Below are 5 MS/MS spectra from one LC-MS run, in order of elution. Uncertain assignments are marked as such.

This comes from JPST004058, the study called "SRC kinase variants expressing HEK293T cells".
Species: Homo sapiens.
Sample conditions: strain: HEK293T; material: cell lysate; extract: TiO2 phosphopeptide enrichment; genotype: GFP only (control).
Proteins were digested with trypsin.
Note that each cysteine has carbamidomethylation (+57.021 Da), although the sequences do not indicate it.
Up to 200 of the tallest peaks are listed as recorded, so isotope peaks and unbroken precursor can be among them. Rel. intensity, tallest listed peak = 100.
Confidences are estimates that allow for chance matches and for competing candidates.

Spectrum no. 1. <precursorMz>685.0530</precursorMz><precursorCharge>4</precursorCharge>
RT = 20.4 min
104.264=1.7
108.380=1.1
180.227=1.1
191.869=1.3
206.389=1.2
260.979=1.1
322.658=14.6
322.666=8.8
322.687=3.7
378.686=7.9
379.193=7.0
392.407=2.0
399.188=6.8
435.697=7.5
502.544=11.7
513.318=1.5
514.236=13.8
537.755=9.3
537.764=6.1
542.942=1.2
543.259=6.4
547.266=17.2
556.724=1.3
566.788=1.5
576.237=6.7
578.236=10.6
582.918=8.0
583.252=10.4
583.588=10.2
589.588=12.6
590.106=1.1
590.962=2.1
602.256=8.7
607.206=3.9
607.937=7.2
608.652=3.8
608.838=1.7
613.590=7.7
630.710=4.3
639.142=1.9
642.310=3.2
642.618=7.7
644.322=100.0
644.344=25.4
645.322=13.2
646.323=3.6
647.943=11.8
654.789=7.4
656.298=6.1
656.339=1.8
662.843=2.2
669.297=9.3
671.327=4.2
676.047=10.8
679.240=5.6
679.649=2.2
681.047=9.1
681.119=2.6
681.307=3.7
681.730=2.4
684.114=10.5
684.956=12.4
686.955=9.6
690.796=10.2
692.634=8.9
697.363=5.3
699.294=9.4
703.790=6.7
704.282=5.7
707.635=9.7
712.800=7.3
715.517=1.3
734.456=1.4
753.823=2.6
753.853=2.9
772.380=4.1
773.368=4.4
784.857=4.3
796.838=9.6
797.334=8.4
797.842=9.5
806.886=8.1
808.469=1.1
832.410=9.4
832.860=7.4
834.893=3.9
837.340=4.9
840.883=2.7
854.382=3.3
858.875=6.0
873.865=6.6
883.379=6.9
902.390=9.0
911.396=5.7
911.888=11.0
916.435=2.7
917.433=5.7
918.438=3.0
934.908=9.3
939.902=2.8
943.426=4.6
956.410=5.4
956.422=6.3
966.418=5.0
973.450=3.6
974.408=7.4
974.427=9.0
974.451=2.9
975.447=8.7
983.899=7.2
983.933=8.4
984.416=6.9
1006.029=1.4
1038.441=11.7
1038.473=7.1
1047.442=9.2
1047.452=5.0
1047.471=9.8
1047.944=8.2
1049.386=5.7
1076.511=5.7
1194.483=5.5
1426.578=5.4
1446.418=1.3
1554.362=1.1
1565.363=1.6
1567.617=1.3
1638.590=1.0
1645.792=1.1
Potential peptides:
- RKSEDGT[+79.9663]PAEDGTPAATGGSQPPSMGR (prob. 70%)
- RKS[+79.9663]EDGTPAEDGTPAATGGSQPPSMGR (prob. 15%)
- RKSEDGTPAEDGT[+79.9663]PAATGGSQPPSMGR (prob. 5%)
The peaks do not settle the modification site.
Peak annotations, taking the likeliest candidate:
547.266,y5
644.322,y6
322.666,y6++
772.380,y7
916.435,y9
973.450,y10
537.755,y11++
576.237,b10++
712.800,b13++
796.838,b15++
911.396,b18++
607.937,b18+++
939.902,b19++
1047.442,b21++
956.422,y10-NH3
784.857,y17-H2O++
983.933,y21-H3PO4++
656.298,b6-NH3
378.686,b7-H3PO4++
703.790,b13-H2O++
704.282,b13-NH3++
873.865,b17-H2O++
902.390,b18-H2O++
974.408,b20-H2O++
1038.441,b21-H2O++
645.322,y6 M+1
646.323,y6 M+2
797.334,b15++ M+1
797.842,b15++ M+2
974.451,y10 M+1
1047.944,b21++ M+1

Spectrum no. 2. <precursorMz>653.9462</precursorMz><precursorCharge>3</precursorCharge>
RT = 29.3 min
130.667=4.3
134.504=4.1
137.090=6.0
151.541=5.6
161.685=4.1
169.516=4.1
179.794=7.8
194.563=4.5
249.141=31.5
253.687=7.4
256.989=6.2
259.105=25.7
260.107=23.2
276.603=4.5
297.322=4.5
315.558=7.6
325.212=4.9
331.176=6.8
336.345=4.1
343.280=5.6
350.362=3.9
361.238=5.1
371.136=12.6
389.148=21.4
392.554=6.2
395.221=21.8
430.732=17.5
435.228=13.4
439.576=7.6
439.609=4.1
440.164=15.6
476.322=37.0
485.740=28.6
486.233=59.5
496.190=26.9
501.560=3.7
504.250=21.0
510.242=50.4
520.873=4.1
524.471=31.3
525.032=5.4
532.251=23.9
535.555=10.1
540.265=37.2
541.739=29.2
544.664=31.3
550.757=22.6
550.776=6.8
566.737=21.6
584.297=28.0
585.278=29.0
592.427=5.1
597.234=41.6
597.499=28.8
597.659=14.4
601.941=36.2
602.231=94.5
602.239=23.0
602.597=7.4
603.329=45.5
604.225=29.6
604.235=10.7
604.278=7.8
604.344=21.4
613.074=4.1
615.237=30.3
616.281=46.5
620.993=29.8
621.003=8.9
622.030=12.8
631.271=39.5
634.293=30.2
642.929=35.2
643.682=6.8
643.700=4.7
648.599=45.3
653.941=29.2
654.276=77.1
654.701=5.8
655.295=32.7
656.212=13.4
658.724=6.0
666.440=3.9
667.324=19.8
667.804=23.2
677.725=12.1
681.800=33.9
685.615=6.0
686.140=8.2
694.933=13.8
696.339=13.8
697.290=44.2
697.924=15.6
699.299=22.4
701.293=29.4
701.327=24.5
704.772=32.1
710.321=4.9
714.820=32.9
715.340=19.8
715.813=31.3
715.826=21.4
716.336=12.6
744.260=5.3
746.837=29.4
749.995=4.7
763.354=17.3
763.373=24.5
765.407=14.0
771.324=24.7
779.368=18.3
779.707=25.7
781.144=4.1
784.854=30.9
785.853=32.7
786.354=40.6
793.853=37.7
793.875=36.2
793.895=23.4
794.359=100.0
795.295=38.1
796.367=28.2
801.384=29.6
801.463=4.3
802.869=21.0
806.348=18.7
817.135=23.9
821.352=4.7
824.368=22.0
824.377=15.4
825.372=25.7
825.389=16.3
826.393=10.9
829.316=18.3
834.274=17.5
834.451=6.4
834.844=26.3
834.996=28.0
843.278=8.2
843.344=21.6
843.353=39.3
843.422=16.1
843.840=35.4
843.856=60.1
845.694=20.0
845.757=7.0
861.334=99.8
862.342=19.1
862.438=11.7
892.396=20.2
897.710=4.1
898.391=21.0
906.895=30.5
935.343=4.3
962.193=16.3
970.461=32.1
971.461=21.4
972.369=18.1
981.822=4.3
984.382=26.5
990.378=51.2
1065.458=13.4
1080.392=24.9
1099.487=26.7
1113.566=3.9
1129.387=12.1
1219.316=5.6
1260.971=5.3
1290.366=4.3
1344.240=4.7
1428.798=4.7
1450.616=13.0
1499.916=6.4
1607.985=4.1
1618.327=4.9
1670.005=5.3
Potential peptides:
- FQPHFGQQECVS[+79.9663]PYR (prob. 99%)
Molecular formula: C84H119N24O27PS
Calculated mass: 1958.8135 Da
Peak annotations:
435.228,y3
602.231,y4
701.293,y5
861.334,y6
990.378,y7
906.895,y14++
510.242,b4
970.461,b8
485.740,b8++
1099.487,b9
504.250,y4-H3PO4
603.329,y5-H3PO4
763.354,y6-H3PO4
892.396,y7-H3PO4
972.369,y7-H2O
615.237,y9-NH3++
793.853,y13-H3PO4++
259.105,b2-NH3
696.339,b6-H2O
824.377,b7-H2O
825.372,b7-NH3
541.739,b9-NH3++
653.941,parent+++
371.136,int. ECV-H2O
389.148,int. ECV
862.342,y6 M+1
971.461,b8 M+1

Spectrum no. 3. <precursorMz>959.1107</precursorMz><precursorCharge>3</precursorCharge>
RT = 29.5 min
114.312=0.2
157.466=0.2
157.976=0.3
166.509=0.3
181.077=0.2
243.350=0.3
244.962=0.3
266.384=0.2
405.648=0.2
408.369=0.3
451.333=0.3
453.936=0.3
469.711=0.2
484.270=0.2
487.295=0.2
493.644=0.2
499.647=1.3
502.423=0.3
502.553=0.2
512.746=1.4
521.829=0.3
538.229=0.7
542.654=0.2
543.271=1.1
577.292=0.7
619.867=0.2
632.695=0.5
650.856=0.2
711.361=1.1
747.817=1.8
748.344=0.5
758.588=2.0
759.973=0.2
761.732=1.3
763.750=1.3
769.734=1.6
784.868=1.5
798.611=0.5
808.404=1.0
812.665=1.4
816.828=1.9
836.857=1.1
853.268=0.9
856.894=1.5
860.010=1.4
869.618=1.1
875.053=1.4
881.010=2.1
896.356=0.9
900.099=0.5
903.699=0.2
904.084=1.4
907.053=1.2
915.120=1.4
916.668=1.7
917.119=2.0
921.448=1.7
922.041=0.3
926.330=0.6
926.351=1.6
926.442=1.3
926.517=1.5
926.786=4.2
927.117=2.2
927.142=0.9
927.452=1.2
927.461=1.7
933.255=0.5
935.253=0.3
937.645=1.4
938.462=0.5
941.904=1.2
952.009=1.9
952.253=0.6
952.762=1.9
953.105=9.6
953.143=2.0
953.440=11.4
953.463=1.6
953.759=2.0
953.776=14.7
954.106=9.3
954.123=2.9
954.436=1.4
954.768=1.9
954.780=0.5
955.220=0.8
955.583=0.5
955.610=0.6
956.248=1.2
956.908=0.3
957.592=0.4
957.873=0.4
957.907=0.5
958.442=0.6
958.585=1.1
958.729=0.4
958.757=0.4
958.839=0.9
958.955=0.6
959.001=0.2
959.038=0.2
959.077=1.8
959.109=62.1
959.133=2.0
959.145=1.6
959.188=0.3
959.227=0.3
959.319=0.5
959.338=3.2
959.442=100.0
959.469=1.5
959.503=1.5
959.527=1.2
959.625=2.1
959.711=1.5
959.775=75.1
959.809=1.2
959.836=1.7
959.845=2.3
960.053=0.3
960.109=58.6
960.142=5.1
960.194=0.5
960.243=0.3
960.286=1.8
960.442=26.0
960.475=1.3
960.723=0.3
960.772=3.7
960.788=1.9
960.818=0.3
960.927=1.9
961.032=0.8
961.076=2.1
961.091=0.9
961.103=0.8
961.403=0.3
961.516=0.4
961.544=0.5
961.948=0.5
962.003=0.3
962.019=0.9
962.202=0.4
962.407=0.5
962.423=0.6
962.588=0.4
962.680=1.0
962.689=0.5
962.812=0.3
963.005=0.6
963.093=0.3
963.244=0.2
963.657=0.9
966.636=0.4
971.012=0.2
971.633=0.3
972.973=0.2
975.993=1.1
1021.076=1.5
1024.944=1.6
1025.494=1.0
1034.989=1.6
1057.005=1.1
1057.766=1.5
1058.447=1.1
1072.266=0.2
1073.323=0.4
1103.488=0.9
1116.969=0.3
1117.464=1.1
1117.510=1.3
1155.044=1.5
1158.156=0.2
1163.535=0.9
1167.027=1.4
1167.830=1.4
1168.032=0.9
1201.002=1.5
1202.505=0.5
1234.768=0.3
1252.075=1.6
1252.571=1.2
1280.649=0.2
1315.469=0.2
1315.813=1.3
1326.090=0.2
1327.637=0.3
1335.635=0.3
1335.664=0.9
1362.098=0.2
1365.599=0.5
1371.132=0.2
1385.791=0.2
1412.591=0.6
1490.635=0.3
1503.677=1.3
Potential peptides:
- ESGVVAVS[+79.9663]PEKSES[+79.9663]PQKEDGLSSQLK (prob. 45%)
- ESGVVAVS[+79.9663]PEKS[+79.9663]ESPQKEDGLSSQLK (prob. 10%)
- ESGVVAVS[+79.9663]PEKSESPQKEDGLSS[+79.9663]QLK (prob. 10%)
- ESGVVAVSPEKS[+79.9663]ES[+79.9663]PQKEDGLSSQLK (prob. 5%)
The peaks do not settle the modification site.
Peak annotations, taking the likeliest candidate:
856.894,y15++
1117.464,y19++
1167.027,y20++
1252.075,y22++
543.271,b6
1163.535,b11
1201.002,b22++
711.361,b8-H3PO4
808.404,b9-H3PO4
941.904,b17-NH3++
926.442,parent-H3PO4+++
953.105,parent-H2O+++
959.109,parent+++
953.440,parent-H2O+++ M+1
953.776,parent-H2O+++ M+2
954.106,parent-H2O+++ M+3
1252.571,y22++ M+1

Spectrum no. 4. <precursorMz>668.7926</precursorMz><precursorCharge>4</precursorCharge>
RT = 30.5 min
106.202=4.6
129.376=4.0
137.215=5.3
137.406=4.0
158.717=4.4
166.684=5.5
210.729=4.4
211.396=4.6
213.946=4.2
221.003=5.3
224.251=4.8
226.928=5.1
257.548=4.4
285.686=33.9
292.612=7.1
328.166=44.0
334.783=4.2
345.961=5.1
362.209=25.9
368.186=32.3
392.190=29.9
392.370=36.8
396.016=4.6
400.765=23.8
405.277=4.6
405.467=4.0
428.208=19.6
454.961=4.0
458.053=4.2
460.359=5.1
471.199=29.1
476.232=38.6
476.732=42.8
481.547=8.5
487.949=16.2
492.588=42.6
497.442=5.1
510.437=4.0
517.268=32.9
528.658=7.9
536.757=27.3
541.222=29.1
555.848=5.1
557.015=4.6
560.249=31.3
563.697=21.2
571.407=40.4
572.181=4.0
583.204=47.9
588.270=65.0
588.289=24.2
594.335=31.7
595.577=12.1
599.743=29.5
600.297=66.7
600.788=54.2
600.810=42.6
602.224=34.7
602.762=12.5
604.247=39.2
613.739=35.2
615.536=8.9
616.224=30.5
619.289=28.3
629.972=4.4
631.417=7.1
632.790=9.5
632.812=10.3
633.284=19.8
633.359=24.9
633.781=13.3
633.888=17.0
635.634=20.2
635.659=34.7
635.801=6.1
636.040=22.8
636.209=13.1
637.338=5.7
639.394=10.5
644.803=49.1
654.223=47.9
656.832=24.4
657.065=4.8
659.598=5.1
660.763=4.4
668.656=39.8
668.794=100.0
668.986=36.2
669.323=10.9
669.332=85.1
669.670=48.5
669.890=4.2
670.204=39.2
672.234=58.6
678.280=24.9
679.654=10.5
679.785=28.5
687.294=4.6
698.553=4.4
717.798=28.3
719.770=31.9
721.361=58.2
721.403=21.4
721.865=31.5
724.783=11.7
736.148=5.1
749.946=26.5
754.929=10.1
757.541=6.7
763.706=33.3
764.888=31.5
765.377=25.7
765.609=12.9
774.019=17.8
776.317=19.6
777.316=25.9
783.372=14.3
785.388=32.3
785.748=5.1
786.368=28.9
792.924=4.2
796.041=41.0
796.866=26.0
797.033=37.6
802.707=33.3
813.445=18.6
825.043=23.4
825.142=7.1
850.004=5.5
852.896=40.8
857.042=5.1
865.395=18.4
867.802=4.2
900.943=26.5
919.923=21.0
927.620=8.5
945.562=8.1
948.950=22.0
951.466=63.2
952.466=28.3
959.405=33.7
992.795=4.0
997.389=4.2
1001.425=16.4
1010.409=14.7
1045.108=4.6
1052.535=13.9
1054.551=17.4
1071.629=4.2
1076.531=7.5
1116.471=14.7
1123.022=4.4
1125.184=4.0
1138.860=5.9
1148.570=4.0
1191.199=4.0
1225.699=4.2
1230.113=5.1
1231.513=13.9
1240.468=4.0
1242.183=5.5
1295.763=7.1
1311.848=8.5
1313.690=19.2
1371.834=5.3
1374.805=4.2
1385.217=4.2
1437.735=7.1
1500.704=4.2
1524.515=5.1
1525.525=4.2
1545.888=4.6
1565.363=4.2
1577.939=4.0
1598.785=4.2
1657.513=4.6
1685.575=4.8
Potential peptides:
- TSS[+79.9663]PRS[+79.9663]PPSSSEIFTPAHEENVR (prob. 40%)
- TS[+79.9663]SPRS[+79.9663]PPSSSEIFTPAHEENVR (prob. 15%)
- TS[+79.9663]S[+79.9663]PRSPPSSSEIFTPAHEENVR (prob. 5%)
- T[+79.9663]SSPRS[+79.9663]PPSSSEIFTPAHEENVR (prob. 5%)
The peaks do not settle the modification site.
Peak annotations, taking the likeliest candidate:
517.268,y4
783.372,y6
392.190,y6++
951.466,y8
476.232,y8++
600.297,y10++
656.832,y11++
721.361,y12++
764.888,y13++
948.950,y17++
616.224,b11++
765.377,y6-H2O
959.405,b9-H3PO4
563.697,b10-H2O++
672.234,b12-NH3++
362.209,int. IFT
678.280,int. PAHEEN
476.732,y8++ M+1
721.865,y12++ M+1
952.466,y8 M+1

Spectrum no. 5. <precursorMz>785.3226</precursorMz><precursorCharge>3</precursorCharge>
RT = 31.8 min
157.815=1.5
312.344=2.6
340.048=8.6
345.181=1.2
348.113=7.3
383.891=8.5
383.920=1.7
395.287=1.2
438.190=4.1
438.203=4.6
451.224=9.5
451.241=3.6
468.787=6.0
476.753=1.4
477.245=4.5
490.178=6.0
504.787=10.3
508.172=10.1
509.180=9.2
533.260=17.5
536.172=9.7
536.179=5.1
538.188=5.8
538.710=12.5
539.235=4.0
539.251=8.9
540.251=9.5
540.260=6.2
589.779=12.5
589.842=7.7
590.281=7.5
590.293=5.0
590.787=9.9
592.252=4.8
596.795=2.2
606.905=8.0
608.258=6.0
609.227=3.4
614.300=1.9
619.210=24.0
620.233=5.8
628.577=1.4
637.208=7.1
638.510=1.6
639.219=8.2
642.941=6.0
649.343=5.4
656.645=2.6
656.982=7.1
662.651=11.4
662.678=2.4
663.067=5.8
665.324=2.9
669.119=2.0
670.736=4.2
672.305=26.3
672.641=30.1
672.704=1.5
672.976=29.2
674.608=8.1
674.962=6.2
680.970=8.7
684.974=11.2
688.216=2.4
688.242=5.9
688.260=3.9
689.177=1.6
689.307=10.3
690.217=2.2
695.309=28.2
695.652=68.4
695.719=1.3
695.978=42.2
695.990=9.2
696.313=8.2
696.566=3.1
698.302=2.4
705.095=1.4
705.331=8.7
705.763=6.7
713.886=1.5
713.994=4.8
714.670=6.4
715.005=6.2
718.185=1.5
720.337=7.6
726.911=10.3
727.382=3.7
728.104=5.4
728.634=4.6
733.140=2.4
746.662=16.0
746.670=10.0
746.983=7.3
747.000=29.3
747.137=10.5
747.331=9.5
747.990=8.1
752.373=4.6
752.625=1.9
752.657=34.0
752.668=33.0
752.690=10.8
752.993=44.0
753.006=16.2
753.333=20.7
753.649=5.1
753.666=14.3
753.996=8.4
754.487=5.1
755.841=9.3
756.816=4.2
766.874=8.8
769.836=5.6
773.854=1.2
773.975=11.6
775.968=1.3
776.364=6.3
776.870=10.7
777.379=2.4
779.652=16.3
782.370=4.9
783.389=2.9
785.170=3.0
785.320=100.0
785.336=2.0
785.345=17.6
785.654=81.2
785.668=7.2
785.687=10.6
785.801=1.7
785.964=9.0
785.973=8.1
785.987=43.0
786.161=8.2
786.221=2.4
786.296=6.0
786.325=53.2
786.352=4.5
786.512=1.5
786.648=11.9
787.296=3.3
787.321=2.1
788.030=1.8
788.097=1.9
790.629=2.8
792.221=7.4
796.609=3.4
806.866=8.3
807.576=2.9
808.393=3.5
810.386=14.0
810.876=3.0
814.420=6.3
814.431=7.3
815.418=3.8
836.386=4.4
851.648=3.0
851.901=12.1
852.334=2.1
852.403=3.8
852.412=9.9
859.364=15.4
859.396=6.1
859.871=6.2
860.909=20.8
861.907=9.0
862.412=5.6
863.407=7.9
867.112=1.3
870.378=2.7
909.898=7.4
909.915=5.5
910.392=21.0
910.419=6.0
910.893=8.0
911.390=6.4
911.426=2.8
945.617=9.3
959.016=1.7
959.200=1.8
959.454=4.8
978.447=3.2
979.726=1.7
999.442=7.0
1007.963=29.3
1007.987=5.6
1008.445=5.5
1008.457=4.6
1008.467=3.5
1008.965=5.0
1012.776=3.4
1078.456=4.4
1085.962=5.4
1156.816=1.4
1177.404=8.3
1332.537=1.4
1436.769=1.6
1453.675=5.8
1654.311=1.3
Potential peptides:
- GDS[+79.9663]PVTS[+79.9663]PFQNYSSIHSQSR (prob. 80%)
- GDS[+79.9663]PVTSPFQNYS[+79.9663]SIHSQSR (prob. 5%)
The peaks do not settle the modification site.
Peak annotations, taking the likeliest candidate:
477.245,y4
614.300,y5
727.382,y6
814.420,y7
451.224,y8++
589.779,y10++
1453.675,y12
859.364,y14++
909.898,y15++
1007.963,y17++
672.305,y17+++
340.048,b3
536.179,b5
637.208,b6
766.874,y13-H2O++
810.386,y14-H3PO4++
860.909,y15-H3PO4++
999.442,y17-NH3++
438.203,b5-H3PO4
539.251,b6-H3PO4
619.210,b6-H2O
609.227,a6
752.657,parent-H3PO4+++
779.652,parent-NH3+++
785.320,parent+++
590.281,y10++ M+1
590.787,y10++ M+2
672.641,y17+++ M+1
672.976,y17+++ M+2
752.993,parent-H3PO4+++ M+1
753.333,parent-H3PO4+++ M+2
753.666,parent-H3PO4+++ M+3
785.654,parent+++ M+1
815.418,y7 M+1
859.871,y14++ M+1
1008.457,y17++ M+1
1008.965,y17++ M+2